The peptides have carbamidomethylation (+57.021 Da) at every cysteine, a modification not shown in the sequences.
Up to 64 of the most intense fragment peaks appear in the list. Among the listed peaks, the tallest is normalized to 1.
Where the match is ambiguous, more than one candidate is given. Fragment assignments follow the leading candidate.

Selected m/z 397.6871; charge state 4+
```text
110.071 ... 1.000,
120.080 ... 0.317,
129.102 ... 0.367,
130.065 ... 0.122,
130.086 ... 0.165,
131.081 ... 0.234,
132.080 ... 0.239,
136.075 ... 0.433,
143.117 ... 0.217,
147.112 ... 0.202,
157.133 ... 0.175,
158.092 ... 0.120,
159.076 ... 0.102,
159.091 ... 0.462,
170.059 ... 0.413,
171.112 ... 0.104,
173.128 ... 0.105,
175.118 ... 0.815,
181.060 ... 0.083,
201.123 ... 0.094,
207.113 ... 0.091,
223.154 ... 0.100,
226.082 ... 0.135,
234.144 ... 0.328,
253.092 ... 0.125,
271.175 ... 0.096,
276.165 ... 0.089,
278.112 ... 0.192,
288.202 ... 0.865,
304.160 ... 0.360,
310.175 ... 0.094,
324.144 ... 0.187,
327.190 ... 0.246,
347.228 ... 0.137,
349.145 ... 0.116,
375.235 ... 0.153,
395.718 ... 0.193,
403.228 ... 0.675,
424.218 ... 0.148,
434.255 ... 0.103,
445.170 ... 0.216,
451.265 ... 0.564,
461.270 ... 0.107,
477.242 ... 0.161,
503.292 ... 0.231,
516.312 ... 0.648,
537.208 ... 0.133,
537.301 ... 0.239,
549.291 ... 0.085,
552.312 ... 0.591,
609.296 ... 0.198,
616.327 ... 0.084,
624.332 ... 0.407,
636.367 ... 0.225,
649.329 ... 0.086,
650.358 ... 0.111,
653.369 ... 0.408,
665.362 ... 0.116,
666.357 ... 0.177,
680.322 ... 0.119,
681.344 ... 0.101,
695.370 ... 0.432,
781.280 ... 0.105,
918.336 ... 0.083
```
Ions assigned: {"110.07": "imm H", "175.12": "y1", "403.23": "y3", "516.31": "y4", "159.09": "imm W", "653.37": "y5", "304.16": "y2", "327.19": "y5 2+", "395.72": "y6 2+", "324.14": "b2", "158.09": "y1-NH3"}
Ranked matches:
#1 WHTEEDHHIVER | 99%
Modifications: none
Precursor error: -2.1 ppm
Explained intensity: 32%

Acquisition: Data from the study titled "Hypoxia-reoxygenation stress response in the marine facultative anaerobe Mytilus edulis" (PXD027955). The sample was sourced from Mytilus edulis. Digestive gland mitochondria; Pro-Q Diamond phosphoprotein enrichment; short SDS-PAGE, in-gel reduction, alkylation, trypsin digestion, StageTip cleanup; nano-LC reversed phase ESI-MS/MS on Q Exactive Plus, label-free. The sample: material: digestive gland mitochondria; extract: phosphoprotein enrichment; treatment: normoxic control. The protease used was trypsin.